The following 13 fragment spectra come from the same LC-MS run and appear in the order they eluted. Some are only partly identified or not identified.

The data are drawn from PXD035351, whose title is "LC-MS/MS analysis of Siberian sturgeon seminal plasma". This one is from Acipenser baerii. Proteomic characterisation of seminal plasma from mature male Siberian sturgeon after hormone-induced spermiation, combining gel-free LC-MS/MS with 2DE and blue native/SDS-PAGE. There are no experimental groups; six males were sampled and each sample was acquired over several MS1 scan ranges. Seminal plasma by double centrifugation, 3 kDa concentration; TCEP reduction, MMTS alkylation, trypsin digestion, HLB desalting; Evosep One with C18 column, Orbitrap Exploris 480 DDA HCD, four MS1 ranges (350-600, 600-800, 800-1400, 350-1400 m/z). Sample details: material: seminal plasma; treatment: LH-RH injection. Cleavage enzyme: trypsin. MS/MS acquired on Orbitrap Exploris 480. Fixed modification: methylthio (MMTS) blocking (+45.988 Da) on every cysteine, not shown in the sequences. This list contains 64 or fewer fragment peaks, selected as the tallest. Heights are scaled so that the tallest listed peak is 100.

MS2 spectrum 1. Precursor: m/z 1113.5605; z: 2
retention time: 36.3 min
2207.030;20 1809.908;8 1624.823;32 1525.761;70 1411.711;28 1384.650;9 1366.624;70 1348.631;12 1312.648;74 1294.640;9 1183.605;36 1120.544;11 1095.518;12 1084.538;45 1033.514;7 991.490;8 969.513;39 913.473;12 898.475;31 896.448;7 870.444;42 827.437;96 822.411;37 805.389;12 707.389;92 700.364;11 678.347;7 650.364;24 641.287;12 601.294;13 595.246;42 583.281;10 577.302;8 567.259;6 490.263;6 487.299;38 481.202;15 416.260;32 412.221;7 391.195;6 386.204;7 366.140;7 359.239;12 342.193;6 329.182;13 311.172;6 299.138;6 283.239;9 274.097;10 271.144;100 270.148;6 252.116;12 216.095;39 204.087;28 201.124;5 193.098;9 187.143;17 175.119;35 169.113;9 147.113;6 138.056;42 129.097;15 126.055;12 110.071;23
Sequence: SQLSGQVNVEVDAAPQQDLAR via the M+1 peak
Est. probability: 0.98
Assignments: 175.119 -> y1; 359.239 -> y3; 827.437 -> y7; 898.475 -> y8; 969.513 -> y9; 1084.538 -> y10; 1183.605 -> y11; 1312.648 -> y12; 1411.711 -> y13; 1525.761 -> y14; 1624.823 -> y15; 1809.908 -> y17; 216.095 -> b2; 329.182 -> b3; 601.294 -> b6; 700.364 -> b7; 913.473 -> b9; 1294.640 -> y12-H2O; 311.172 -> b3-H2O; 583.281 -> b6-H2O; 896.448 -> b9-NH3; 201.124 -> LS internal; 386.204 -> QLSG internal

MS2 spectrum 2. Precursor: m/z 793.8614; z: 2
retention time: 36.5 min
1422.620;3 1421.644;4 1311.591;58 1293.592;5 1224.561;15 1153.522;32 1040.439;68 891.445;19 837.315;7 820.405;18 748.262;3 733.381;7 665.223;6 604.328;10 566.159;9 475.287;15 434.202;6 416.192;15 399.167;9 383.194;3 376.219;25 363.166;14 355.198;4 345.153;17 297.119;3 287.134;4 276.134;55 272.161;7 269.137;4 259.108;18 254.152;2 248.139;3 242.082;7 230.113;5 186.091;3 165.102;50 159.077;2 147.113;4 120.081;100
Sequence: FQSAICASEEVTQK
Est. probability: 0.99
Assignments: 147.113 -> y1; 376.219 -> y3; 475.287 -> y4; 604.328 -> y5; 820.405 -> y7; 891.445 -> y8; 1040.439 -> y9; 1153.522 -> y10; 1224.561 -> y11; 1311.591 -> y12; 276.134 -> b2; 363.166 -> b3; 434.202 -> b4; 1293.592 -> y12-H2O; 1421.644 -> y13-H2O; 259.108 -> b2-NH3; 345.153 -> b3-H2O; 416.192 -> b4-H2O; 248.139 -> a2; 159.077 -> SA internal; 230.113 -> TQ internal; 254.152 -> SAI-H2O internal; 272.161 -> SAI internal; 287.134 -> QSA internal; 120.081 -> Imm-F

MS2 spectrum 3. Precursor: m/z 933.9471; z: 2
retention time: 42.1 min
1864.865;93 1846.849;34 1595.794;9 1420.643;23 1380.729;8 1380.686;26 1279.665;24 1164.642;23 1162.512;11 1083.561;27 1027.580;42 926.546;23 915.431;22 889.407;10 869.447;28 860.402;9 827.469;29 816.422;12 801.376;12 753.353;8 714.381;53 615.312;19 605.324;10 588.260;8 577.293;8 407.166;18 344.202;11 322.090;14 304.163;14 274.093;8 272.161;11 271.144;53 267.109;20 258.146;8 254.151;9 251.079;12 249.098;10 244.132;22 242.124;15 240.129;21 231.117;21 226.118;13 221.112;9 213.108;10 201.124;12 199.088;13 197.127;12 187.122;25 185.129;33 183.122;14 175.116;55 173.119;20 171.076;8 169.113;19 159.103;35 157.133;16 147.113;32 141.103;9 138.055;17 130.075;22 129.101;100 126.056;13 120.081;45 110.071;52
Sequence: TCAYTN[Deamidated]HTVLPEALER via the M+2 peak
Est. probability: 0.80
Also possible: TCAYTNHTVLPEALER via the M+3 peak (prob. 0.10)
Assignments (top candidate): 175.116 -> y1; 304.163 -> y2; 714.381 -> y6; 827.469 -> y7; 926.546 -> y8; 1027.580 -> y9; 1164.642 -> y10; 1279.665 -> y11; 1380.729 -> y12; 322.090 -> b3; 1864.865 -> precursor; 110.071 -> Imm-H

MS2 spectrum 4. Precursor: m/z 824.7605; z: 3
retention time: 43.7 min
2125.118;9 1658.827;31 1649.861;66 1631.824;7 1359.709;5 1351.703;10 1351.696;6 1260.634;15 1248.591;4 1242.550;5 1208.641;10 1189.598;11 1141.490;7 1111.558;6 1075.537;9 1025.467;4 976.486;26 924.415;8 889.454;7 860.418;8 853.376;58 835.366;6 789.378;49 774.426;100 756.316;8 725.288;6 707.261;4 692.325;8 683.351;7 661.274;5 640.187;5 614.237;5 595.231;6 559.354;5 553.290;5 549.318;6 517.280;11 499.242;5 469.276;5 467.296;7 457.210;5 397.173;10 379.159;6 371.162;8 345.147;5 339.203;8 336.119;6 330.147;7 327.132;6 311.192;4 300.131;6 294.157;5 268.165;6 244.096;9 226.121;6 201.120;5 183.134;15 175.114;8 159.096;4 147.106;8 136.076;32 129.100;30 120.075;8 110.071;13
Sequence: VTM[Oxidation]PIGAKPW[Oxidation]VANVSDPQFVAGR
Est. probability: 0.60
Also possible: VTM[Oxidation]PIGAKP[Oxidation]WVANVSDPQFVAGR (prob. 0.15); anything else (prob. 0.25)
Assignments (top candidate): 549.318 -> y5; 774.426 -> y7; 889.454 -> y8; 976.486 -> y9; 1189.598 -> y11; 1260.634 -> y12; 1359.709 -> y13; 1658.827 -> y15; 2125.118 -> y20; 201.120 -> b2; 330.147 -> b3-H2O; 268.165 -> PIG internal; 339.203 -> PIGA internal; 467.296 -> PIGAK internal; 683.351 -> PW[Oxidation]VANV internal

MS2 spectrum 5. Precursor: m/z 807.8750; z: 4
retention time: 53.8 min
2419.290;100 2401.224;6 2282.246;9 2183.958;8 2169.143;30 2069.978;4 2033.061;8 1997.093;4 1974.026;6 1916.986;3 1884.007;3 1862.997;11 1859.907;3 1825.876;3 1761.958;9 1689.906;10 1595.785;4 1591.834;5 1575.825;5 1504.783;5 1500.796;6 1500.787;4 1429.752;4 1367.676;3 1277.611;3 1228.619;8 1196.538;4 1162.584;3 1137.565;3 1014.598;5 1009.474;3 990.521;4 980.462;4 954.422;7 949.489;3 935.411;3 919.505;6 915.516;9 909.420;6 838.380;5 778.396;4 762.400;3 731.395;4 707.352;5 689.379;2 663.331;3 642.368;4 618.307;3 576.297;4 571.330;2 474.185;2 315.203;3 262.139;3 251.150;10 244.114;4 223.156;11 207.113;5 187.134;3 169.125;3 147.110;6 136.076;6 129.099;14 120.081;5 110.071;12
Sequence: GYVYTAGKCGLVPVMAENYDAAACLSSSPAK
Est. probability: 0.60
Also possible: anything else (prob. 0.40)
Assignments: 315.203 -> y3; 576.297 -> y6; 689.379 -> y7; 838.380 -> y8; 909.420 -> y9; 980.462 -> y10; 136.076 -> Imm-Y

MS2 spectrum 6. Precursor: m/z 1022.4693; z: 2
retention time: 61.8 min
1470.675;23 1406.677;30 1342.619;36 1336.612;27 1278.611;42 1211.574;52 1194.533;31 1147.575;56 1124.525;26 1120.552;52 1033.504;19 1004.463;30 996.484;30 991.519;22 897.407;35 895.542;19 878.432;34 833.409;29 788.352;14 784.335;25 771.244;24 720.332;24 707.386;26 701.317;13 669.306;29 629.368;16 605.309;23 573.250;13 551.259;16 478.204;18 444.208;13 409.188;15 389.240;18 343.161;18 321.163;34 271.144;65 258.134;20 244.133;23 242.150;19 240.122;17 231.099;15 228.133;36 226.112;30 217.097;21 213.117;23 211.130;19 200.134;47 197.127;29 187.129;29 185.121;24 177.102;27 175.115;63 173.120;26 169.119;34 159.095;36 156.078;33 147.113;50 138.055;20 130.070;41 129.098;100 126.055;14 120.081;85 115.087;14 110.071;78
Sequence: NLDTEQMSQVLDAM[Oxidation]FER via the M+1 peak
Est. probability: 0.99
Assignments: 669.306 -> y5; 784.335 -> y6; 897.407 -> y7; 996.484 -> y8; 1124.525 -> y9; 1211.574 -> y10; 1342.619 -> y11; 1470.675 -> y12; 228.133 -> b2; 343.161 -> b3; 444.208 -> b4; 573.250 -> b5; 701.317 -> b6; 605.309 -> y5-CH4SO; 720.332 -> y6-CH4SO; 1147.575 -> y10-CH4SO; 1194.533 -> y10-NH3; 1278.611 -> y11-CH4SO; 1406.677 -> y12-CH4SO; 120.081 -> Imm-F

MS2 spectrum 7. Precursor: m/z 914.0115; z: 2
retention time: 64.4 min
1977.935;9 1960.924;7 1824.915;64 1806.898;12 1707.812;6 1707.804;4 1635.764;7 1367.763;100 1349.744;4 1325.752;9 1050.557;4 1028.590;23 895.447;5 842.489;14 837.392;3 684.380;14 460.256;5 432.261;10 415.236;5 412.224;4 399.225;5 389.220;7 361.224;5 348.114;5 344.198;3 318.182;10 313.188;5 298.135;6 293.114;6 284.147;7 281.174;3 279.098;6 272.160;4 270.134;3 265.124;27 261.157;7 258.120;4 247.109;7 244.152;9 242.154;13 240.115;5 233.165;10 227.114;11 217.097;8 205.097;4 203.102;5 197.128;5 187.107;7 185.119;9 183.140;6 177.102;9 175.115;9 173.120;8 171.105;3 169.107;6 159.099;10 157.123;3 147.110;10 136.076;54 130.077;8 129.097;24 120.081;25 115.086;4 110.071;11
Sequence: FLGAAPELSVQAQNILR
Est. probability: 0.80
Also possible: anything else (prob. 0.20)
Assignments: 842.489 -> y7; 1028.590 -> y9; 1367.763 -> y12; 684.380 -> y12^2; 261.157 -> b2; 318.182 -> b3; 389.220 -> b4; 460.256 -> b5; 1349.744 -> y12-H2O; 233.165 -> a2; 361.224 -> a4; 432.261 -> a5; 313.188 -> LGAA internal; 120.081 -> Imm-F

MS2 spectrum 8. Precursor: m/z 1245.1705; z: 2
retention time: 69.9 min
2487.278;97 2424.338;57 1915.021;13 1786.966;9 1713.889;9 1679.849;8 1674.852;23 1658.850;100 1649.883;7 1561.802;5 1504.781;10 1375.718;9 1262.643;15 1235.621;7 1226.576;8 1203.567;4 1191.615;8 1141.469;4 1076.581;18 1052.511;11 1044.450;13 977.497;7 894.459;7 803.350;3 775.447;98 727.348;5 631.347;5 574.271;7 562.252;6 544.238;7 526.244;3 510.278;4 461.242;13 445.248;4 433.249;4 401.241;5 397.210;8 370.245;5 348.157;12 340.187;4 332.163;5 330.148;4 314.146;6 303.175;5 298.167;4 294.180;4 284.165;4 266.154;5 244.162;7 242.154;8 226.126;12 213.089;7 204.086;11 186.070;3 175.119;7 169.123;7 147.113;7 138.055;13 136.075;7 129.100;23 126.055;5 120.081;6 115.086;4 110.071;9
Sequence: VTM[Oxidation]IIGAKPWLADVSDPLYVAGR via the M+1 peak
Est. probability: 0.99
Assignments: 175.119 -> y1; 303.175 -> y3; 775.447 -> y7; 977.497 -> y9; 1076.581 -> y10; 1191.615 -> y11; 1262.643 -> y12; 1375.718 -> y13; 1561.802 -> y14; 1658.850 -> y15; 1786.966 -> y16; 1915.021 -> y18; 348.157 -> b3; 461.242 -> b4; 631.347 -> b6; 1713.889 -> b16; 330.148 -> b3-H2O; 1649.883 -> b16-CH4SO; 433.249 -> a4; 213.089 -> DP internal; 370.245 -> IGAK internal; 136.075 -> Imm-Y

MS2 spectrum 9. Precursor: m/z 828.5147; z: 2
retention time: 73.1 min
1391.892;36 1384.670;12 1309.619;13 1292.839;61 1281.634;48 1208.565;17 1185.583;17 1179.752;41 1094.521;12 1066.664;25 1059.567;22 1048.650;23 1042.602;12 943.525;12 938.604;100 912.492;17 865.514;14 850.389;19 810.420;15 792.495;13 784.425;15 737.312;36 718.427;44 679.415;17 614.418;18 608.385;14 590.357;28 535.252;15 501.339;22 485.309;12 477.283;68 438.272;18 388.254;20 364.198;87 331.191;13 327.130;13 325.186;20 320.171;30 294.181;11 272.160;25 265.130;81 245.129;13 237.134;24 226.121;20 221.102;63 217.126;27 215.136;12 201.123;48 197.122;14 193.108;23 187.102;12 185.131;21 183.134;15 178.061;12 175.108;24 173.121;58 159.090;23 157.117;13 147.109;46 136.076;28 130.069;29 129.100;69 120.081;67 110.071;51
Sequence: [Delta:H(2)C(2)]-THVLLQPQVILGIAK
Est. probability: 0.80
Also possible: anything else (prob. 0.20)
Assignments: 388.254 -> y4; 501.339 -> y5; 614.418 -> y6; 938.604 -> y9; 1066.664 -> y10; 1179.752 -> y11; 1292.839 -> y12; 1391.892 -> y13; 265.130 -> b2; 364.198 -> b3; 477.283 -> b4; 590.357 -> b5; 718.427 -> b6; 943.525 -> b8; 1042.602 -> b9; 201.123 -> y2-NH3; 237.134 -> a2; 226.121 -> QP internal; 325.186 -> PQV internal; 438.272 -> PQVI internal; 110.071 -> Imm-H

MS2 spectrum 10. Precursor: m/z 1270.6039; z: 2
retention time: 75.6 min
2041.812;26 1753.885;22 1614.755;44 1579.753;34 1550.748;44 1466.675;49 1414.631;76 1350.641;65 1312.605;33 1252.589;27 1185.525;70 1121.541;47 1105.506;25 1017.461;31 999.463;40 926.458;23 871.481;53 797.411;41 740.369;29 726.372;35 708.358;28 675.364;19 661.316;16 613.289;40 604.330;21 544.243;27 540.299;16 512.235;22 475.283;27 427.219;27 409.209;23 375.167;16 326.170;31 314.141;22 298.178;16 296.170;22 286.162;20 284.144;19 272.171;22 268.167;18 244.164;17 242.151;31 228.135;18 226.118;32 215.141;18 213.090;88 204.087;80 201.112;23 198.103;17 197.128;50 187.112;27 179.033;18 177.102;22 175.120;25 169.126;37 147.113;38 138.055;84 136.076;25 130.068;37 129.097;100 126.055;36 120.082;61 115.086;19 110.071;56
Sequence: GIGM[Oxidation]WNGNLLDYSDDPVAELQSK via the M+2 peak
Est. probability: 0.70
Also possible: GIGM[Oxidation]WN[Deamidated]GNLLDYSDDPVAELQSK via the M+1 peak (prob. 0.15); anything else (prob. 0.15)
Assignments (top candidate): 147.113 -> y1; 475.283 -> y4; 604.330 -> y5; 675.364 -> y6; 871.481 -> y8; 1466.675 -> y13; 1579.753 -> y14; 228.135 -> b3; 375.167 -> b4; 1350.641 -> b12; 136.076 -> Imm-Y

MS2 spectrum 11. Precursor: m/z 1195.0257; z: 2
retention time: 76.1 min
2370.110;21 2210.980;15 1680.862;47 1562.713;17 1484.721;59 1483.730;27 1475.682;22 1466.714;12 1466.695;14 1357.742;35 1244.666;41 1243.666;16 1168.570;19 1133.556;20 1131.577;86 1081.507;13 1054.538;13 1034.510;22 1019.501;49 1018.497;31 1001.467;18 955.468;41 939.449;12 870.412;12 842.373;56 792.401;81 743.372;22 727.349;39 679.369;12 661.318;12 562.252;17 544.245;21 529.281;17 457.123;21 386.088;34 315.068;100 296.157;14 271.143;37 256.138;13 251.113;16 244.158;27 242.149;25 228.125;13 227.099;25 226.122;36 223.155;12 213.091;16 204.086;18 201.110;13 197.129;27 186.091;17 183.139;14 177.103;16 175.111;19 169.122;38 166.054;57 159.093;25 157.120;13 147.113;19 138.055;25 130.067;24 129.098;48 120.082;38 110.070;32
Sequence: TTAEGFLGKEYYDSVTGLAACM[Oxidation]
Est. probability: 0.65
Also possible: anything else (prob. 0.35)
Assignments: 166.054 -> y1; 386.088 -> y3; 457.123 -> y4; 1034.510 -> b10; 1475.682 -> b13; 1562.713 -> b14; 175.111 -> a2; 120.082 -> Imm-F

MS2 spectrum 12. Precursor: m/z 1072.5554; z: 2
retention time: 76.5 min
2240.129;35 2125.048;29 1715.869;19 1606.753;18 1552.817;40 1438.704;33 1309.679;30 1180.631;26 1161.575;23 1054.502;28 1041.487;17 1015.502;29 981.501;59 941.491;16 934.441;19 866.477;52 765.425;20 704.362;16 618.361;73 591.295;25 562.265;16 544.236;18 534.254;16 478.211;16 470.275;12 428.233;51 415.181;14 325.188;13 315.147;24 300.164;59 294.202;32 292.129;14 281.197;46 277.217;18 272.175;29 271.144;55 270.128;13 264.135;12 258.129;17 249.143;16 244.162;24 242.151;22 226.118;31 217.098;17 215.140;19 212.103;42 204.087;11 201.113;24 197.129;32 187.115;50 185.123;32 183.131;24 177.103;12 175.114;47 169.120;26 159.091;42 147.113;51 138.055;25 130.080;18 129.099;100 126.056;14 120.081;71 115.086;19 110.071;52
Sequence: IWQYLEEAKN[Deamidated]TFPNLFK via the M+2 peak
Est. probability: 0.85
Also possible: anything else (prob. 0.15)
Assignments: 147.113 -> y1; 618.361 -> y5; 765.425 -> y6; 866.477 -> y7; 981.501 -> y8; 1180.631 -> y10; 1309.679 -> y11; 1438.704 -> y12; 428.233 -> b3; 591.295 -> b4; 1161.575 -> b9; 1015.502 -> b8-H2O; 272.175 -> a2; 325.188 -> PNL internal; 478.211 -> WQY internal; 534.254 -> QYLE internal; 120.081 -> Imm-F; 159.091 -> Imm-W

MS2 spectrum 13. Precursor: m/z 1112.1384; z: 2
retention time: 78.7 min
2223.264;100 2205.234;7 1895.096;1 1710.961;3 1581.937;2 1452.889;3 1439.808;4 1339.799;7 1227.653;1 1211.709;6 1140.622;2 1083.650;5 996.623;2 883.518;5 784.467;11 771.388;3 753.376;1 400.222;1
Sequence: LSQALEEVK[Methyl]QSIVPLTQGLR
Est. probability: 0.25
Also possible: anything else (prob. 0.75)
Assignments: 784.467 -> y7; 996.623 -> y9; 1083.650 -> y10; 1211.709 -> y11; 1452.889 -> y13; 1581.937 -> y14; 1710.961 -> y15; 1895.096 -> y17; 400.222 -> b4; 771.388 -> b7; 1140.622 -> b10; 1227.653 -> b11; 1439.808 -> b13; 753.376 -> b7-H2O; 2223.264 -> precursor